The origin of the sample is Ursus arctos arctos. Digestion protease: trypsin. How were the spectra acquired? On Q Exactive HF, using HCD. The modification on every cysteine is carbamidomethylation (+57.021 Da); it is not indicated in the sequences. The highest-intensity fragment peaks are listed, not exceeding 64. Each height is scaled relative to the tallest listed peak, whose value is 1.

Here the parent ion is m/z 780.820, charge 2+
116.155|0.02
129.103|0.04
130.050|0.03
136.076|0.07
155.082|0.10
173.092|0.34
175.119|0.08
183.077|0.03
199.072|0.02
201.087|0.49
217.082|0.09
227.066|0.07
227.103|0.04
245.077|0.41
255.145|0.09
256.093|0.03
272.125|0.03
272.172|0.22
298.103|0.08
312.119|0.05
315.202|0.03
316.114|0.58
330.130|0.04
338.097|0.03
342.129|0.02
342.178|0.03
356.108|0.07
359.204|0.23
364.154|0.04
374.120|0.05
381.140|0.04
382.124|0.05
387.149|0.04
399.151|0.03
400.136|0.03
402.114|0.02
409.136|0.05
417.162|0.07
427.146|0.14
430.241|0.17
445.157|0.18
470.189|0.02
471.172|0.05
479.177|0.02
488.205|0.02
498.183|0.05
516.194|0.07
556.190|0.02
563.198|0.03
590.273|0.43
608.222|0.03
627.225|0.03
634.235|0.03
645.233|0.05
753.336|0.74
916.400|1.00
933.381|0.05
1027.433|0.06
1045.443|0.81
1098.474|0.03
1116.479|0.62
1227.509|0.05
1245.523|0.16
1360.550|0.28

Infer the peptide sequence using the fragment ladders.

Precursor record: m/z 780.820 | charge 2+ | neutral mass 1559.625 Da.

y ladder from the C-terminus, baseline water + proton = 19.018:
y1 175.119: +156.101 = R
y2 272.172: +97.053 = P
y3 359.204: +87.032 = S
y4 430.241: +71.037 = A
y5 590.273: +160.032 = C(+57.02)
y6 753.336: +163.063 = Y
y7 916.400: +163.064 = Y
y8 1045.443: +129.043 = E
y9 1116.479: +71.036 = A
y10 1245.523: +129.044 = E
y11 1360.550: +115.027 = D
Taking the last y ion from MH+ leaves 200.08 = tentatively A + E, order unknown

We read the b series from the N-terminus, starting from a proton (1.007):
b2 201.087: +200.080 = tentatively A + E, order unknown
b3 316.114: +115.027 = D
b4 445.157: +129.043 = E
b5 516.194: +71.037 = A
b6 645.233: +129.039 = E

From these steps alone: [gap 200.080]DEAEYYCASPR.

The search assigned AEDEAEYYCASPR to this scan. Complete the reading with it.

- AE: calculated 200.080, observed 200.080
Calculated mass 1559.620 Da; observed 1559.625 Da.

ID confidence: 0.99
Labelled peaks: y7 (916.400) | y8 (1045.443) | y6 (753.336) | y9 (1116.479) | b3 (316.114) | b2 (201.087) | y5 (590.273) | internal-ED (245.077) | a2 (173.092) | y11 (1360.550) | y3 (359.204) | y2 (272.172) | b4 (445.157) | y4 (430.241) | y10 (1245.523) | b4-H2O (427.146) | y2-NH3 (255.145) | internal-ED-CO (217.082) | b3-H2O (298.103) | y1 (175.119) | b5 (516.194) | internal-ED-H2O (227.066) | internal-EDE-H2O (356.108) | a4 (417.162) | imm(Y) (136.076) | y8-H2O (1027.433) | b5-H2O (498.183) | b6 (645.233) | y10-H2O (1227.509) | internal-EDE (374.120) | internal-EAE-H2O (312.119) | internal-EAE (330.130) | b2-H2O (183.077) | y3-NH3 (342.178) | b6-H2O (627.225) | y9-H2O (1098.474)